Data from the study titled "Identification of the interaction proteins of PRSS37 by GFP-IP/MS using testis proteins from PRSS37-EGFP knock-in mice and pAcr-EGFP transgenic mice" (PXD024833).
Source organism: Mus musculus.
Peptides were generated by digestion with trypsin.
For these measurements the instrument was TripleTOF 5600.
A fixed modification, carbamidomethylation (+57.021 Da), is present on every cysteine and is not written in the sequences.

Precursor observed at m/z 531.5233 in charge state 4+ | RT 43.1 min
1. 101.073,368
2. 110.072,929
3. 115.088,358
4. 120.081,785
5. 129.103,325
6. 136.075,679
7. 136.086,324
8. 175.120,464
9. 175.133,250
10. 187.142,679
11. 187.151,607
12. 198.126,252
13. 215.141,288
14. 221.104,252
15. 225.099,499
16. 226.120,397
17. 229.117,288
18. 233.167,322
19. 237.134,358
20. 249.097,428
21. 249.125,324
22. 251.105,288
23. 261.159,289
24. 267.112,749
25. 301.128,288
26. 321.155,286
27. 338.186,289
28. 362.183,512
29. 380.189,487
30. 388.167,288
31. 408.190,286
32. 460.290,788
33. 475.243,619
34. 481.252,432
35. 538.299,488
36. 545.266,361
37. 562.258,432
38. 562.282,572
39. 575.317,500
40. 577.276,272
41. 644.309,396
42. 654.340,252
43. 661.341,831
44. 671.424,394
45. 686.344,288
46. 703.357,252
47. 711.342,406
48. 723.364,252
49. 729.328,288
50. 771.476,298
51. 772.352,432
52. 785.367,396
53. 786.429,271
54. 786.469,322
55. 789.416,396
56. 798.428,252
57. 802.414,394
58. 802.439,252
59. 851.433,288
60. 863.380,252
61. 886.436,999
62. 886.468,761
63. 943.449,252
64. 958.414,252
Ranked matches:
  TLEHLEHTYLPQVSHYR [confident, 99%]
PTMs: none; Molecular formula: C96H143N27O28; Theoretical neutral mass: 2122.0596 Da; Mass error: +2.1 ppm; Intensity explained: 34%; Bond coverage: 10 of 16; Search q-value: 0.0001; Source protein: Exocyst complex component 6B (Exoc6b, A6H5Z3); Observed mass: 2122.064 Da; Residues the ladder does not order: T1-L2, E3-H4, L5-E6, H7-L10
Fragment assignments: imm(Q) = 101.07; imm(H) = 110.07; imm(Y) = 136.08; y1 = 175.12; a2 = 187.14; b2 = 215.14; y2-NH3 = 321.16; y2 = 338.19; b6(2+) = 362.18; y3 = 475.24; b4 = 481.25; y4 = 562.28; y5-NH3 = 644.31; y5 = 661.34; b6 = 723.36; y6 = 789.42; y7 = 886.47; b8-H2O = 943.45